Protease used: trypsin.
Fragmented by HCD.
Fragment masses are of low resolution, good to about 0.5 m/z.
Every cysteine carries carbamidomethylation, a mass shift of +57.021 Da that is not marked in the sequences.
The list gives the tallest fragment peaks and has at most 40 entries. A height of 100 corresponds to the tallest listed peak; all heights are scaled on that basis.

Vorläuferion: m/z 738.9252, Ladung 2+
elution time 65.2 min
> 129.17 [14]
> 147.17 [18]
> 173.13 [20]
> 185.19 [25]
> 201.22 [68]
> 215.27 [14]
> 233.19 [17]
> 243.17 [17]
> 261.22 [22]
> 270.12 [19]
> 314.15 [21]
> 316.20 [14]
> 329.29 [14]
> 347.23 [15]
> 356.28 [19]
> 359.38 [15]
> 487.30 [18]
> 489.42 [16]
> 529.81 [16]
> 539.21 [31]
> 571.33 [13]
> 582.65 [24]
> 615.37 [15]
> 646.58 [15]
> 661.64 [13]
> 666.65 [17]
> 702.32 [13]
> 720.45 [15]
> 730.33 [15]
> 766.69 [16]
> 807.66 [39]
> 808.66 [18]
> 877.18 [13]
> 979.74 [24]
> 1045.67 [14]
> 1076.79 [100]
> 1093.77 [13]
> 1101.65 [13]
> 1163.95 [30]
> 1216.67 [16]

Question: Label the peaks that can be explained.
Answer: 1076.79 [y10]; 201.22 [b2]; 807.66 [y7]; 539.21 [y10(2+)]; 1163.95 [y11]; 979.74 [y9]; 582.65 [y11(2+)]; 314.15 [b3]; 173.13 [a2]; 147.17 [y1]; 808.66 [y7 iso1]; 730.33 [precursor-18(2+)]; 347.23 [y3]; 129.17 [y1-18]; 329.29 [y3-18]

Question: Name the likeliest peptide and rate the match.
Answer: AELSPTAPHILSLK - 99%

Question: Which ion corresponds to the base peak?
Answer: m/z 1076.79, ion y10, the last 10 residues (PTAPHILSLK), charge 1+.

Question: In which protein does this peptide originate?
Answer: Polyribonucleotide nucleotidyltransferase (pnp, Q9RSR1), residues 550 to 563.